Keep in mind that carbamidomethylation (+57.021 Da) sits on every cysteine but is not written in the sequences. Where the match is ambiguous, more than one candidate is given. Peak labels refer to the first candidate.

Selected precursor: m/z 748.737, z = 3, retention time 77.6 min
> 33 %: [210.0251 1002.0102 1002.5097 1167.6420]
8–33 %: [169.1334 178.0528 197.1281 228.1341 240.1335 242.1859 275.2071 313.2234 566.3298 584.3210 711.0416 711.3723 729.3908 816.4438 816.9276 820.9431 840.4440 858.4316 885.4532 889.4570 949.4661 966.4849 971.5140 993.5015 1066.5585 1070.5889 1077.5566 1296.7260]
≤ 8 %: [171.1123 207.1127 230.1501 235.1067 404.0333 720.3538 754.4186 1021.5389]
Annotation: 275.21 [y2], 566.33 [y4], 729.39 [y5], 858.43 [y6], 971.51 [y7], 1070.59 [y8], 1167.64 [y9], 584.32 [y9++], 966.48 [y15++], 1002.01 [y16++], 711.04 [y17+++], 242.19 [b2], 313.22 [b3], 720.35 [b6], 949.47 [b8], 1077.56 [b9], 754.42 [y12-NH3++], 993.50 [y16-NH3++], 169.13 [internal-PV-CO], 197.13 [internal-PV], 207.11 [internal-AY-CO], 230.15 [internal-TK], 235.11 [internal-AY], 711.37 [y17+++ M+1], 1002.51 [y16++ M+1]
Possible identities:
1. LKAYEDQTKPVLEYYQKK, 99%
Chemical formula: C104H162N24O31 | Share of listed intensity explained: 69% | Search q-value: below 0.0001 | Source protein: GTP:AMP phosphotransferase AK3, mitochondrial (AK3, Q9UIJ7) | Residues: 173-190 | Taxon: Homo sapiens | Residues the ladder does not order: Y4-D6, Q7-T8, Y15-Q16

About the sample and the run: The study covers Homo sapiens and Mus musculus. Proteolysis: trypsin. The instrument was Q Exactive.